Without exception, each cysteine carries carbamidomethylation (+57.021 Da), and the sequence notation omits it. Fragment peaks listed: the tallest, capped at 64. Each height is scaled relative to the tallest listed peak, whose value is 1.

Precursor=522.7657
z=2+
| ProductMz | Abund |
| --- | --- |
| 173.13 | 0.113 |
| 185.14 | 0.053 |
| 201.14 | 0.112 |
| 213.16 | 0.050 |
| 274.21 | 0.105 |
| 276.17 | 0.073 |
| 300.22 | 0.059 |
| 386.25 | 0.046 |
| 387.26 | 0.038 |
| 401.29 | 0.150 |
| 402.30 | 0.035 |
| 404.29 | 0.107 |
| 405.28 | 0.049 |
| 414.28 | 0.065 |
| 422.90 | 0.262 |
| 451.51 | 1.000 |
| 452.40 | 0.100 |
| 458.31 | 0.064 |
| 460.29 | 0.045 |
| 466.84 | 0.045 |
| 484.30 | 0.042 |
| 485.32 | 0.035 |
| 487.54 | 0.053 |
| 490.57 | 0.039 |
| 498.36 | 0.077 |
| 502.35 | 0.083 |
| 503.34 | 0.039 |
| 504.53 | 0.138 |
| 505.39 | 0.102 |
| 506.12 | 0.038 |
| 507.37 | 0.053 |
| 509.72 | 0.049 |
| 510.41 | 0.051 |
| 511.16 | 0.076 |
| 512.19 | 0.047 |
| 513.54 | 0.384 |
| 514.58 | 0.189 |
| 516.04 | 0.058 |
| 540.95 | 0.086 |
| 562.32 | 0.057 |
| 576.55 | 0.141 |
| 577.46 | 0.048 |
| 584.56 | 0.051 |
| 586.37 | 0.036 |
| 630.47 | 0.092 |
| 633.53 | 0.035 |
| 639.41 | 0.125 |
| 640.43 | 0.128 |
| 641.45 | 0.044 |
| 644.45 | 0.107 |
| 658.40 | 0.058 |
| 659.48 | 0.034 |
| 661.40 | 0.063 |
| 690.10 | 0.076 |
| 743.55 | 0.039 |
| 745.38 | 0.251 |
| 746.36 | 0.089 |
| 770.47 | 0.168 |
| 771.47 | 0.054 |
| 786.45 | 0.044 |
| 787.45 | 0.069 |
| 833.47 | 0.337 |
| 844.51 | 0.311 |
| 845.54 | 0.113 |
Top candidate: SIVSEQPER - 98%
Modified residues: none
Molecular formula: C43H73N13O17
Monoisotopic mass: 1043.5247 Da
Mass error: -7.5 ppm
Explained intensity: 33%
Protein match: Era-type G domain-containing protein (CHLRE_02g141706v5, A0A2K3E4B6)
Residues: 333-341
Organism: Chlamydomonas reinhardtii
Observed mass: 1043.517 Da
Order not fixed by the main ion series: S1-I2, E5-Q6, P7-R9
Assignments:
a2	173.13
b2	201.14
b3	300.22
y3	401.29
y3 isotope	402.30
y7(2+)	422.90
b5-H2O	498.36
precursor-H2O(2+)	513.54
y5-H2O	640.43
b6	644.45
y5	658.40
y6	745.38
y6 isotope	746.36
y7	844.51
y7 isotope	845.54

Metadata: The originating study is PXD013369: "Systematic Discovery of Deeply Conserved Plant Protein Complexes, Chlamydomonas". The sample comes from Chlamydomonas reinhardtii. Sample conditions: run type: fraction series; strain: UTEX 2337 (cell wall-less); material: whole cells; extract: nuclear extract (CelLytic PN kit); method: size exclusion fractionation (BioSep-SEC-s4000), Orbitrap Fusion; fraction: 34. Proteins were digested with trypsin. Low-resolution MS/MS; allow 0.5 m/z on fragment masses.